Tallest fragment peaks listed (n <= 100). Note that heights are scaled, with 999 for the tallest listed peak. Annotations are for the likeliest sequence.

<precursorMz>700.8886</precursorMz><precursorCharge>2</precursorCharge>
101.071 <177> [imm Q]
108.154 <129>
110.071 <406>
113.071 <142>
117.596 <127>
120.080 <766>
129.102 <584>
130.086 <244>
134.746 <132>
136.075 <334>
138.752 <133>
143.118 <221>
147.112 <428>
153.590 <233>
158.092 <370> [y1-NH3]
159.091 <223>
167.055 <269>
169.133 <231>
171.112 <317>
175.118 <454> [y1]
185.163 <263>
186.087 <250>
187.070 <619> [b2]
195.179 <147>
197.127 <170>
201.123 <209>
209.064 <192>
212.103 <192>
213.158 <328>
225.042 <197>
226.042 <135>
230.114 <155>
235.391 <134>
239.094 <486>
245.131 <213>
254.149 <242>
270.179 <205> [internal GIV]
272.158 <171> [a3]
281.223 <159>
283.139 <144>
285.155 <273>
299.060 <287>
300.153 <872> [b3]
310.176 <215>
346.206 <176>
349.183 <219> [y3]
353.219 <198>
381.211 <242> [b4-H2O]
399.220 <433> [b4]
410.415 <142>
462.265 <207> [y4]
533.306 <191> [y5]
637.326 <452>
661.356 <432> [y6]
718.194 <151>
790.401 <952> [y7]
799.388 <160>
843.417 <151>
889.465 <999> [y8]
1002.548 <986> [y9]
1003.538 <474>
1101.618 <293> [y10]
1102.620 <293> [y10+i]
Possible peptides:
#1 EGIVLVEQALSSR (prob. 0.99)
Molecular formula: C60H105N17O21
Monoisotopic mass: 1399.7671 Da
Explained intensity: 42%
Taxon: Nitrospira moscoviensis
Measured neutral mass: 1399.763 Da
Order not shown by the fragments: E1-G2

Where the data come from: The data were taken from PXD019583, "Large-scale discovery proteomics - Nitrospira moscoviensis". Taxon: Nitrospira moscoviensis. Proteolysis: trypsin. The experiment used Q Exactive as its mass spectrometer.